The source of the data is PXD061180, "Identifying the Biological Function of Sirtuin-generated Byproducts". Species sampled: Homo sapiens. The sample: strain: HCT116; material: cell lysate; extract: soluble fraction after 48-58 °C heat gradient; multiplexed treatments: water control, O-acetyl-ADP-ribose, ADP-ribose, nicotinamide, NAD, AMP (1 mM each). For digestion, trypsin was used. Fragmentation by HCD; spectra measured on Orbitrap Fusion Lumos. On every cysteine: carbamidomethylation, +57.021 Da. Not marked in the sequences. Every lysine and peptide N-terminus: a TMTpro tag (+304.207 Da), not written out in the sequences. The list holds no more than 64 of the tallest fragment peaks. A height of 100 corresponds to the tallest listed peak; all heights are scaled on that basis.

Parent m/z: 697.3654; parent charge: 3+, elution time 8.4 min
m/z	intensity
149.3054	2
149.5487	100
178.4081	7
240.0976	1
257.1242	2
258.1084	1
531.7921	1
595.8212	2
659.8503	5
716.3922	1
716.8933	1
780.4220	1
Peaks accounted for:
b6 2+ 531.7921
b7 2+ 595.8212
b8 2+ 659.8503
b9 2+ 716.3922
b10 2+ 780.4220
y2-H2O 257.1242
y2-NH3 258.1084
b9 2+ isotope 716.8933
Likeliest peptide: LHHQNQQQIQQQQQ 90%
Modifications: only the fixed ones
Elemental formula: C81[13C]7H141N29[15N]2O28
Precursor mass error: +0.3 ppm
Backbone bonds with an ion: 5 of 13
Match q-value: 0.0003
Source protein: Mediator of RNA polymerase II transcription subunit 15 (MED15, Q96RN5)
Location: 223-236
Protein's organism: Homo sapiens
Cleavage: one end was not made by the enzyme
Residues the ladder does not order: L1-Q6